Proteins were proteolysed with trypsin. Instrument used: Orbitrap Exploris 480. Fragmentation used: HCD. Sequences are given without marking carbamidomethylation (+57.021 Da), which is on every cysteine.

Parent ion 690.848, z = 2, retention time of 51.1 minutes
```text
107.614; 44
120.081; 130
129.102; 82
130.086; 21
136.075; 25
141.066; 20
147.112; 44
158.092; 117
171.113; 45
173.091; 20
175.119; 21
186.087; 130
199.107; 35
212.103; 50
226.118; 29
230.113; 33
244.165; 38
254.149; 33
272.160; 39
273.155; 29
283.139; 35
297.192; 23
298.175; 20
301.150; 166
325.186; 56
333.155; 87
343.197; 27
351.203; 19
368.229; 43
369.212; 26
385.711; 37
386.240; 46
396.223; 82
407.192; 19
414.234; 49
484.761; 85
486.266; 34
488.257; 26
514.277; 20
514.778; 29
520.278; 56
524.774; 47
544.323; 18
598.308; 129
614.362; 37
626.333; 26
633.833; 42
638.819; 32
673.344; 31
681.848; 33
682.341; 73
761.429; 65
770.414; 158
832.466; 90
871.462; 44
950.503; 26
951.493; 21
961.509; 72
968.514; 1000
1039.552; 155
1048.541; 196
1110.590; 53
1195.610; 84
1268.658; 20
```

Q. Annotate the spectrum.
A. 147.112: y1 +K, 244.165: y2 +P, 486.266: y5 +NAG, 614.362: y6 +K, 761.429: y7 +F, 832.466: y8 +A, 961.509: y9 +E, 1048.541: y10 +S, 524.774: y10^2, 1195.610: y11 +F, 598.308: y11^2, 186.087: b2 +NA, 333.155: b3 +F, 129.102: y1-H2O, 130.086: y1-NH3, 158.092: a2, 681.848: precursor-H2O^2, 682.341: precursor-NH3^2, 226.118: int. AGP, 120.081: imm. F

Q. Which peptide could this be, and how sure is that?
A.
1. NAFSEAFKNAGPK | 99%
Another precursor seems to contribute: IGTAAPTPEQLQR (2+), giving 171.113: b2, 175.119: y1, 272.160: b3, 343.197: b4, 414.234: b5, 544.323: y4, 770.414: y6, 871.462: y7, 968.514: y8, 1039.552: y9, 1110.590: y10, 1268.658: y12